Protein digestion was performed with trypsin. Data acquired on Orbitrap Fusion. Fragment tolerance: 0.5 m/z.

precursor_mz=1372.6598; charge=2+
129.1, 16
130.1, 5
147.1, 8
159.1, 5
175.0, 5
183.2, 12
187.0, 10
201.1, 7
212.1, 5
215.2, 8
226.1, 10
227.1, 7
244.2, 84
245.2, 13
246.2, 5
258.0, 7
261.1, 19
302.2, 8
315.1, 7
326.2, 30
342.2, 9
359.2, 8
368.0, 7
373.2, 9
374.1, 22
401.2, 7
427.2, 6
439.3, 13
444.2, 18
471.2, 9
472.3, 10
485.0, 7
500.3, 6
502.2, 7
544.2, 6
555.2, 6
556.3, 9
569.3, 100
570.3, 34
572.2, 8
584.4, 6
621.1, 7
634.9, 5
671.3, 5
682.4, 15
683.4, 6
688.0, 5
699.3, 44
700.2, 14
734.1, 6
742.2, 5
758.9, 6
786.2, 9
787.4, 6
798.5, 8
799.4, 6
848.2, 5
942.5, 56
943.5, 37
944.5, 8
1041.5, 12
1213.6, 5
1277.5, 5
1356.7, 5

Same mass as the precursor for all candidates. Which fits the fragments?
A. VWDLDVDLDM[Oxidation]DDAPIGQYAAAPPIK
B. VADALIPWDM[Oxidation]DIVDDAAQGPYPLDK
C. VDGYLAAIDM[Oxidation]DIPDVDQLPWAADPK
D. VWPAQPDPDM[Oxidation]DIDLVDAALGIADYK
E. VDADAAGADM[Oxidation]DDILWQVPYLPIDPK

(E)
The counts of b and y ions that match are 2 for A, 4 for B, 4 for C, 2 for D and 12 for E.

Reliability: 99%
Peak identities: y1 at 147.1 | y2 at 244.2 | y3 at 359.2 | y5 at 569.3 | y6 at 682.4 | y8 at 942.5 | y9 at 1041.5 | b2 at 215.2 | b4 at 401.2 | b8 at 671.3 | b9 at 786.2 | y1-H2O at 129.1 | y2-H2O at 226.1 | y3-NH3 at 342.2 | a2 at 187.0 | a3 at 258.0 | a4 at 373.2 | a5 at 444.2 | a7 at 572.2 | y4 or b5 at 472.3 | Imm-W at 159.1 | y5 isotope at 570.3 | y6 isotope at 683.4 | y8 isotope at 943.5